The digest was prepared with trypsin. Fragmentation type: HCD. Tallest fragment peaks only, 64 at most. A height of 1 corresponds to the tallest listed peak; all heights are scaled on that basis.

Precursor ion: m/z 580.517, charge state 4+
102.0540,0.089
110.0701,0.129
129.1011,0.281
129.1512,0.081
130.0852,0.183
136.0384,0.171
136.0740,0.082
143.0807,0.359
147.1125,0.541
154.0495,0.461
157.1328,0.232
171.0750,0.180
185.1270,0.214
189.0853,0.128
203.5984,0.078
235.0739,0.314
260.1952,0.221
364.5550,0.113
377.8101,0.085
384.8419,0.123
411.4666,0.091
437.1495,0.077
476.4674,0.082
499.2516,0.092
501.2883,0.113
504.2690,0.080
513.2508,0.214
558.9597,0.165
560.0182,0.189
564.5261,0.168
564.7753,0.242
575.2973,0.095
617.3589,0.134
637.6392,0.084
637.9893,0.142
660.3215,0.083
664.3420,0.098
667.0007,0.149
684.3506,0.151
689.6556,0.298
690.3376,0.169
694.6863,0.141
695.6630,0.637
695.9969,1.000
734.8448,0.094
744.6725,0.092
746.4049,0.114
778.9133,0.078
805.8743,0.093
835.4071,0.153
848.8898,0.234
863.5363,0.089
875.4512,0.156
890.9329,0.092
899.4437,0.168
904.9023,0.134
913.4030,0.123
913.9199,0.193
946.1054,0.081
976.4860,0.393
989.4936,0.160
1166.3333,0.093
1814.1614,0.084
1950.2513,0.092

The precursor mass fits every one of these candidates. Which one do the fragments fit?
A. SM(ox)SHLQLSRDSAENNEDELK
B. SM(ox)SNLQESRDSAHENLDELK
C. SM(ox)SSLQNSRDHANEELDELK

Answer: C, SM(ox)SSLQNSRDHANEELDELK. For the b and y ions, the match counts are 6 for A, 8 for B and 13 for C.

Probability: 99%
Explained peaks:
y1: 147.1125
y2: 260.1952
y4: 504.2690
y5: 617.3589
y6: 746.4049
y7: 875.4512
y8: 989.4936
y12^2: 734.8448
y14^2: 835.4071
y16^3: 637.6392
y18^3: 695.6630
y19^3: 744.6725
b2: 235.0739
y1-H2O: 129.1011
y1-NH3: 130.0852
b2-CH4SO: 171.0750
E immonium: 102.0540
H immonium: 110.0701
y18^3 13C: 695.9969